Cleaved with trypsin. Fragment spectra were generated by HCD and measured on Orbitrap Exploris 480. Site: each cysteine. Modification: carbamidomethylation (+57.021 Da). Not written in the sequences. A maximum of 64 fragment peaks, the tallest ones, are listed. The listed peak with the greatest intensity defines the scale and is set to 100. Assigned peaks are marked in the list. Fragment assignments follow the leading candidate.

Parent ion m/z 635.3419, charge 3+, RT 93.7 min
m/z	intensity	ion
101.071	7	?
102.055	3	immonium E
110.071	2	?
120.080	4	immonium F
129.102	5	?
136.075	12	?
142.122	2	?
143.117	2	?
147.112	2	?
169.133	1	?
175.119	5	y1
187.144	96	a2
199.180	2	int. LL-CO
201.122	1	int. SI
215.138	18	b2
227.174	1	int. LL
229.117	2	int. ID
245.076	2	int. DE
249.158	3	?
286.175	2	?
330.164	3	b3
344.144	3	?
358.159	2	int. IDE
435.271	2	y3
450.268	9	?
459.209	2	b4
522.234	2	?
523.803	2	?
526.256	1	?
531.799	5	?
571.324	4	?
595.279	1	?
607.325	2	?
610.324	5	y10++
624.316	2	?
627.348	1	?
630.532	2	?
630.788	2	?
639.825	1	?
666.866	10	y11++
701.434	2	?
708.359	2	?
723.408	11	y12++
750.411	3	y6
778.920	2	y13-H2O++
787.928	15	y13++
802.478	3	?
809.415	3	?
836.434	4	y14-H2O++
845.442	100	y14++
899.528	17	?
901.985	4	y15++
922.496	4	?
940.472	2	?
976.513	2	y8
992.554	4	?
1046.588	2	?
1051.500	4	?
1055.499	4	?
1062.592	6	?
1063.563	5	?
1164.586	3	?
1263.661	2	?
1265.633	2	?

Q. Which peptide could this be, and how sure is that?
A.
1. TIDELLRSPEDSIIFR	99%

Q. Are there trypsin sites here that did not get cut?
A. 1 skipped, after R7.